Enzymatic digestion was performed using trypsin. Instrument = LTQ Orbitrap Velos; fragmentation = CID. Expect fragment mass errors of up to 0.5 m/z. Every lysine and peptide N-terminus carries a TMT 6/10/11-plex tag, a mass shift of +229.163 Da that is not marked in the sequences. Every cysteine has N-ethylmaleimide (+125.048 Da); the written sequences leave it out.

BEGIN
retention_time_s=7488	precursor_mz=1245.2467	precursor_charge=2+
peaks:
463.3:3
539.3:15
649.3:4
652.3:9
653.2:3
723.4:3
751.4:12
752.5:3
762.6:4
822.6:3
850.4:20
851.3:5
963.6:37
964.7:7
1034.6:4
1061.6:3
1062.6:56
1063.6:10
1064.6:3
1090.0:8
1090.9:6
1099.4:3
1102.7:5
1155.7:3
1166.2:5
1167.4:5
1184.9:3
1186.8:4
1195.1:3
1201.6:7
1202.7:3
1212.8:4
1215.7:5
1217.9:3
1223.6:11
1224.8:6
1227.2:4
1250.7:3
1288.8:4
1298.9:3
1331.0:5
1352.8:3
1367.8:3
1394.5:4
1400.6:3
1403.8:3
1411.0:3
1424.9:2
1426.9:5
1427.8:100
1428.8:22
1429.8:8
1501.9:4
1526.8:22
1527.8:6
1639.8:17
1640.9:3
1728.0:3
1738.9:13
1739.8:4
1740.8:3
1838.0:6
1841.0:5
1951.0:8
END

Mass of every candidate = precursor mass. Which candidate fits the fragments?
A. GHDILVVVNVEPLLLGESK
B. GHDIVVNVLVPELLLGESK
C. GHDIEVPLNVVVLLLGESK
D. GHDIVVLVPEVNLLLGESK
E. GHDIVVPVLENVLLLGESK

The peptide is GHDIVVLVPEVNLLLGESK (D). Ion matches (b and y): 15 for A, 17 for B, 13 for C, 22 for D and 17 for E.

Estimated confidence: 99%
Fragment assignments:
463.3 y2
539.3 b3
649.3 y4
652.3 b4
653.2 b4 13C
723.4 a5
751.4 b5
752.5 b5 13C
850.4 b6
851.3 b6 13C
963.6 b7
964.7 b7 13C
1034.6 a8
1062.6 b8
1063.6 b8 13C
1201.6 y9
1202.7 y9 13C
1427.8 y11
1428.8 y11 13C
1501.9 b12
1526.8 y12
1527.8 y12 13C
1639.8 y13
1640.9 y13 13C
1728.0 b14
1738.9 y14
1739.8 y14 13C
1838.0 y15
1841.0 b15
1951.0 y16